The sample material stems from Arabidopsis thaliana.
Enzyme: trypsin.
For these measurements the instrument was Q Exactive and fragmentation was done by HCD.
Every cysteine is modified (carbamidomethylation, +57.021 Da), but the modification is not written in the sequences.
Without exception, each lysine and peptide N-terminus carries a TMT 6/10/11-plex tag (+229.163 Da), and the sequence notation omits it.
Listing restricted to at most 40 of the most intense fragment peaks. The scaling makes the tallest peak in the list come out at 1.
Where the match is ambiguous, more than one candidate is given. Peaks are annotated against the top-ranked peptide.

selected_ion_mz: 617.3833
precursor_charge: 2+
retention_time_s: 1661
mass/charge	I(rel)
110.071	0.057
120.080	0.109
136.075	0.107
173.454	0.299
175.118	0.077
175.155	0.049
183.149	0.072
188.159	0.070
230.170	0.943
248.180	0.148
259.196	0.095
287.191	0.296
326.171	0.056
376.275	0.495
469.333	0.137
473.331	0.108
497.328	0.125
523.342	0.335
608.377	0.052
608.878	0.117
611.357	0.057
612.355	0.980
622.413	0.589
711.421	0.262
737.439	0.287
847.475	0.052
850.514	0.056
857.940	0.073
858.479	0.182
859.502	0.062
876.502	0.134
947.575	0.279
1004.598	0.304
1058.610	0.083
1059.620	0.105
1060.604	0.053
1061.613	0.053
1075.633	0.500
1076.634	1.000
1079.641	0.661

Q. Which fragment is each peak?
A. F immonium at 120.08 | whole tag at 230.17 | a1 at 259.20 | b1 at 287.19 | internal-PID at 326.17 | y1 at 376.28 | a3 at 469.33 | b3 at 497.33 | y2 at 523.34 | parent-H2O++ at 608.38 | b4 at 612.36 | y3 at 622.41 | b5 at 711.42 | y4 at 737.44 | y5 at 850.51 | y6 at 947.58

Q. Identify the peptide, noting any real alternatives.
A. {"GPIDVFK": "99%"}

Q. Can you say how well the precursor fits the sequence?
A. From the calculated m/z, 617.3840, an error of -1.1 ppm follows.

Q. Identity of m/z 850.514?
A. Ion: y5. m/z: 850.514. Corresponds to the last 5 residues (IDVFK), charge 1+.